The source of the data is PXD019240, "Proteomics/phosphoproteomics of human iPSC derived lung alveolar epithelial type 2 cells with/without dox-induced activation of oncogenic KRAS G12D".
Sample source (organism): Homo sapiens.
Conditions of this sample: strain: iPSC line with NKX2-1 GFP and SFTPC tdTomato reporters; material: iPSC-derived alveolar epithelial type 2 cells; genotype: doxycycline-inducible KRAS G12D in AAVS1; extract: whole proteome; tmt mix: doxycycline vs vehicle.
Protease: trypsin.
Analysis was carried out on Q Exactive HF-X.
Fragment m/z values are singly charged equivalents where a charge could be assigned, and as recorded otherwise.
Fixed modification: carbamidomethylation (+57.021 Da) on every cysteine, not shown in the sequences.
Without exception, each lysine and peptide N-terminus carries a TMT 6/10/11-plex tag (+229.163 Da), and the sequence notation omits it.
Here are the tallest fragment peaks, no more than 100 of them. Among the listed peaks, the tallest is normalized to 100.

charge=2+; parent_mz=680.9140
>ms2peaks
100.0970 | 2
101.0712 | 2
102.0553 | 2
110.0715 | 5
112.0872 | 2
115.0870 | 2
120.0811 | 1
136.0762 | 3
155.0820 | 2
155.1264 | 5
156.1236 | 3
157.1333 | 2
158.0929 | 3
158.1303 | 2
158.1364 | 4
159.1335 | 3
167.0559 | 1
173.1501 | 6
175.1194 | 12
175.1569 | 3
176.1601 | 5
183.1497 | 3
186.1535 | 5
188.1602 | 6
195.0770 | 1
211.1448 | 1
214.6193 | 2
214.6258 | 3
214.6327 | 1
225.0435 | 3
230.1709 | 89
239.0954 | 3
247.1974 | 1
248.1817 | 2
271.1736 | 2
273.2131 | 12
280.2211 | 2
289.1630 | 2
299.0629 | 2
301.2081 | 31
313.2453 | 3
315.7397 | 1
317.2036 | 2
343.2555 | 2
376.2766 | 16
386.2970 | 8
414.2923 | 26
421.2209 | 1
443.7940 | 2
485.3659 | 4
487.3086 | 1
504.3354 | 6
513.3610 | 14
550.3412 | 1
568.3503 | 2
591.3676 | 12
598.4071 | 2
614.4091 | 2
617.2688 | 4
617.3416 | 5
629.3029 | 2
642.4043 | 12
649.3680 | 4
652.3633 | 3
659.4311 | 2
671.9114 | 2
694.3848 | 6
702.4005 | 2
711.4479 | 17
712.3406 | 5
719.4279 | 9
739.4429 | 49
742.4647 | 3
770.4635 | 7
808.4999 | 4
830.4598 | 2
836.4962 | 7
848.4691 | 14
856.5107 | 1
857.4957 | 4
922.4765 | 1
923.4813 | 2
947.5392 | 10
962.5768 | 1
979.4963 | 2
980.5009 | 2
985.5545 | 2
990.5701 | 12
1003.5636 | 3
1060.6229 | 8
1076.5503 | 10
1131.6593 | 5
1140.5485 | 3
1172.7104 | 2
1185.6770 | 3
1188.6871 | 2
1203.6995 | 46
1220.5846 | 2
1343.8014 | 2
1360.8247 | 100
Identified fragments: 376.2766 = y1 +K, 504.3354 = y2 +Q, 591.3676 = y3 +S, 719.4279 = y4 +Q, 848.4691 = y5 +E, 947.5392 = y6 +V, 1060.6229 = y7 +L, 301.2081 = b1 +A, 414.2923 = b2 +L, 513.3610 = b3 +V, 642.4043 = b4 +E, 770.4635 = b5 +Q, 857.4957 = b6 +S, 985.5545 = b7 +Q, 487.3086 = y2-17, 702.4005 = y4-17, 830.4598 = y5-18, 273.2131 = a1, 386.2970 = a2, 485.3659 = a3, 614.4091 = a4, 742.4647 = a5, 671.9114 = precursor-18^2, 1360.8247 = precursor, 101.0712 = imm. Q, 102.0553 = imm. E, 230.1709 = tag ion
Best candidate: ALVEQSQK, probability 99%
Mods: only the fixed ones | Formula: C54[13C]8H107N13[15N]2O18 | Calculated monoisotopic mass: 1359.8128 Da | Precursor error: +0.5 ppm | Intensity explained: 55% | Bond coverage: 7 of 7 | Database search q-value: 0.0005 | From protein: RAB6-interacting golgin (GORAB, Q5T7V8) | Residues: 43-50 | Taxon: Homo sapiens | Precursor neutral mass: 1359.813 Da | Order not fixed by the main ion series: none